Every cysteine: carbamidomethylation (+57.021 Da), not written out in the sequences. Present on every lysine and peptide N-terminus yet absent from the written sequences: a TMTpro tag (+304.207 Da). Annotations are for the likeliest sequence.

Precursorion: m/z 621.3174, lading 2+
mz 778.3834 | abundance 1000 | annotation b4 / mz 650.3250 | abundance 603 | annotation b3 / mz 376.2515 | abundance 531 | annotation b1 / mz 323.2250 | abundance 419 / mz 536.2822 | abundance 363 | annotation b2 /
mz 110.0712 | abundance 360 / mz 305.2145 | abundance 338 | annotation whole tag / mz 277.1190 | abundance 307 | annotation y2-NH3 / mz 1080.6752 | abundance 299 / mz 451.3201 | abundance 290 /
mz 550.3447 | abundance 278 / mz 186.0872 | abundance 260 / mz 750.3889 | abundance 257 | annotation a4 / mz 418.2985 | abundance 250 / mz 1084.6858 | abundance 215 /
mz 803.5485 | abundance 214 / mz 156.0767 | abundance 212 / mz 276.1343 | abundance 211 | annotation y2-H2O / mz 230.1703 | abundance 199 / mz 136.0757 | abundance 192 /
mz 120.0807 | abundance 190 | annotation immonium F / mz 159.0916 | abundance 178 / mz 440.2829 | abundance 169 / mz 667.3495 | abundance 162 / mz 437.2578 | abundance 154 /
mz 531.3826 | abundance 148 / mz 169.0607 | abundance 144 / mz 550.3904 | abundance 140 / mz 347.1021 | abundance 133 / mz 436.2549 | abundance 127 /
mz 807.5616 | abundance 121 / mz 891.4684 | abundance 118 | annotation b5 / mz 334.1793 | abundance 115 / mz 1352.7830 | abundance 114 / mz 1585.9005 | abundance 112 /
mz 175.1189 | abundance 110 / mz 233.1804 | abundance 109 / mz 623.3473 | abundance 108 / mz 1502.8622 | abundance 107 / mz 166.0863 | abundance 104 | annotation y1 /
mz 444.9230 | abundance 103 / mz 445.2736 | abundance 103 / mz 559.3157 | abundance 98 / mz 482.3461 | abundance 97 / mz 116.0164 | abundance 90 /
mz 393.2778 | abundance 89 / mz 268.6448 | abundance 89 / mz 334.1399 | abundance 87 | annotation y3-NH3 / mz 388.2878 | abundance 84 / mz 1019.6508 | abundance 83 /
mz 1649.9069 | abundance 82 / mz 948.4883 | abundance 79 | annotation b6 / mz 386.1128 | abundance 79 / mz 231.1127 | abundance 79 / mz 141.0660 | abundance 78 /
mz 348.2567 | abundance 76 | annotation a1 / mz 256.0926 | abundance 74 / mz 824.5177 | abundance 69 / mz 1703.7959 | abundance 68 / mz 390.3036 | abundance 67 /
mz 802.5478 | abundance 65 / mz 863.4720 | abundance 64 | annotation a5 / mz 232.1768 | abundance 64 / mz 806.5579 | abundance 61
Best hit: ACNQLGQF (99%)
Calculated monoisotopic mass: 1240.6195 Da | Bonds covered: 7 of 7 | Peptide ends: one end was not made by the enzyme | Residues whose order the peaks leave open: none

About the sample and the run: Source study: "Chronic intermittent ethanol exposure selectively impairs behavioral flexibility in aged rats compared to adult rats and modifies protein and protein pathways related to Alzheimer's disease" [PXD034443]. Material from Rattus norvegicus was analysed. Recorded for this sample: material: hippocampus; time: aged (70 weeks old at start); tmt mix: ethanol gavage and water gavage rats; fraction: 22. Proteins were digested with trypsin. Mass spectrometer used: Q Exactive HF.